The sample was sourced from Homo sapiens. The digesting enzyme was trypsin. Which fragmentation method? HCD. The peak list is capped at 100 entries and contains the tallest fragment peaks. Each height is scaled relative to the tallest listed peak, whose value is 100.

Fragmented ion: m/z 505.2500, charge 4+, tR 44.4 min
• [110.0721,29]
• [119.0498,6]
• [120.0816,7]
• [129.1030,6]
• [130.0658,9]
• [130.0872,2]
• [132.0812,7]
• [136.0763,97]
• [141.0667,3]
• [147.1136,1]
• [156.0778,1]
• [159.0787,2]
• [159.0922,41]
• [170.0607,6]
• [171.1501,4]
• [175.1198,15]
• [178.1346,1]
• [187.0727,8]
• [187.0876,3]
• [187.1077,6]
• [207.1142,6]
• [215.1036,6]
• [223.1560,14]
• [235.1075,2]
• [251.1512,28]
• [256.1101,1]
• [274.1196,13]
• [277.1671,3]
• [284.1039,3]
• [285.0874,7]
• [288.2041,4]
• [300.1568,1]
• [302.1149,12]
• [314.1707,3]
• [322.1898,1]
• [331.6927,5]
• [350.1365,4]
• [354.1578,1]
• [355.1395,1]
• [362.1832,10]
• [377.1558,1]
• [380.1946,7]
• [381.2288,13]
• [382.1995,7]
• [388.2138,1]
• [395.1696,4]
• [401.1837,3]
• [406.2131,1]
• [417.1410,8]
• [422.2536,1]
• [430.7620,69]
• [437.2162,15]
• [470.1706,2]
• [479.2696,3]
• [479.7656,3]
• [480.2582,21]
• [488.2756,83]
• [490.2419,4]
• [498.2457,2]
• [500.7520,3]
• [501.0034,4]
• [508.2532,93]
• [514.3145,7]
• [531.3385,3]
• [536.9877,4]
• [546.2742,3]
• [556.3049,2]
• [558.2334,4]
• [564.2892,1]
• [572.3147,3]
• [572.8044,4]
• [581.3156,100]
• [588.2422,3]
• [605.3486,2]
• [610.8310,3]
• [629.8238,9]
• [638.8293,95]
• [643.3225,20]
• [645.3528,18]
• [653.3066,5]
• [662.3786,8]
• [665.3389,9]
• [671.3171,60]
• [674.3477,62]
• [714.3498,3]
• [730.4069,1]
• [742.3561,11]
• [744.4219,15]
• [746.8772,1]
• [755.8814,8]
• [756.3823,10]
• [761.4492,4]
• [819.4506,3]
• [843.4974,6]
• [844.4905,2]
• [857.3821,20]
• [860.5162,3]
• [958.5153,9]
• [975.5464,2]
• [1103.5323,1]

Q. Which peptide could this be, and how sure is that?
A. HLEGAYADWDVVMSRLR, 0.90

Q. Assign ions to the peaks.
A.
y9 2+ 581.3156
imm(Y) 136.0763
y10 2+ 638.8293
b5 508.2532
y8 2+ 488.2756
y7 2+ 430.7620
y11 2+ 674.3477
b6 671.3171
imm(W) 159.0922
imm(H) 110.0721
b2 251.1512
a5 480.2582
a6 643.3225
b8 857.3821
y5-NH3 645.3528
b4 437.2162
y1 175.1198
y6-NH3 744.4219
a2 223.1560
y6 2+ 381.2288
internal DW-CO 274.1196
internal DW 302.1149
b7 742.3561
b3-H2O 362.1832
y12 2+ isotope 756.3823
y10-H2O 2+ 629.8238
y11-H2O 2+ 665.3389
y8-NH3 958.5153
internal DWD 417.1410
y12 2+ 755.8814
y5 662.3786
internal EG 187.0727
y4-NH3 514.3145
b3 380.1946
y7-NH3 843.4974
internal DV-CO 187.1077
internal AY-CO 207.1142
internal DV 215.1036
y5 2+ 331.6927
b6-H2O 653.3066
y9-NH3 2+ 572.8044
y2 288.2041
y6 761.4492
internal YAD 350.1365
precursor-NH3 4+ 501.0034
b5-H2O 490.2419
y9-H2O 2+ 572.3147
y4 531.3385
y7 860.5162
internal WDV 401.1837
precursor-H2O 4+ 500.7520
internal DVV 314.1707
y8-NH3 2+ 479.7656
y8-H2O 2+ 479.2696
internal EG-CO 159.0787
y8 975.5464
internal AY 235.1075
internal LEG 300.1568
y12-H2O 2+ 746.8772